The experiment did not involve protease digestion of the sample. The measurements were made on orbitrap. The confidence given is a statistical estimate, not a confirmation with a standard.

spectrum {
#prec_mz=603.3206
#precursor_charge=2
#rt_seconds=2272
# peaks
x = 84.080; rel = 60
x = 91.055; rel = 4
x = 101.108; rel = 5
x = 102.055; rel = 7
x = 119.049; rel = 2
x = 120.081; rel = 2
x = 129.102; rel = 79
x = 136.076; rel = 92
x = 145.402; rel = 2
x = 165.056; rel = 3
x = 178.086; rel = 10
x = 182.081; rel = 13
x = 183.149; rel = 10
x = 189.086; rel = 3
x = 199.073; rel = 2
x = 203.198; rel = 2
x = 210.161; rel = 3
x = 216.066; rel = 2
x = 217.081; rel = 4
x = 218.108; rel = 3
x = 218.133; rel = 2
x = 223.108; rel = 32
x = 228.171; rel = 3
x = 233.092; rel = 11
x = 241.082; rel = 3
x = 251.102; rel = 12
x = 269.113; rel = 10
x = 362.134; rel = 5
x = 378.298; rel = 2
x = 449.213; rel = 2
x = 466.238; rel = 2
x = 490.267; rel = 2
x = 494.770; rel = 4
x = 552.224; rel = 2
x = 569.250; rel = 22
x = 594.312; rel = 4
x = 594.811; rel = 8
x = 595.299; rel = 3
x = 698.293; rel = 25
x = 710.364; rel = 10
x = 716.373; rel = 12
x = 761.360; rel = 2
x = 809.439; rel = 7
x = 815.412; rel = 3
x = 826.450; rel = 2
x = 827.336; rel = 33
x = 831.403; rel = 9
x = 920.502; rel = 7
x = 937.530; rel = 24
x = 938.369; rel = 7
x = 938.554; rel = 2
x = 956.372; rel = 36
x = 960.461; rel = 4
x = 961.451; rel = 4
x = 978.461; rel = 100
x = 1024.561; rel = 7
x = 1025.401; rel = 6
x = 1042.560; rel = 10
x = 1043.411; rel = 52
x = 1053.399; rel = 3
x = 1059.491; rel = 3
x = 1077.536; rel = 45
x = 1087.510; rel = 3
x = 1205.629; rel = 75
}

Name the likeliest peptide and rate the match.
1) KVFDRYKSY 0.99

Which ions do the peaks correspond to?
immonium K-NH3 (84.080), a1+ (101.108), immonium F (120.081), immonium Y (136.076), y1+ (182.081), b2-H2O+ (210.161), b2+ (228.171), y2-H2O+ (251.102), y2+ (269.113), b4+ (490.267), p-H2O++ (594.312), p-NH3++ (594.811), y5+ (716.373), b6+ (809.439), y6+ (831.403), b7-NH3+ (920.502), b7+ (937.530), y7-H2O+ (960.461), y7-NH3+ (961.451), y7+ (978.461), b8+ (1024.561), y8+ (1077.536), p+ (1205.629)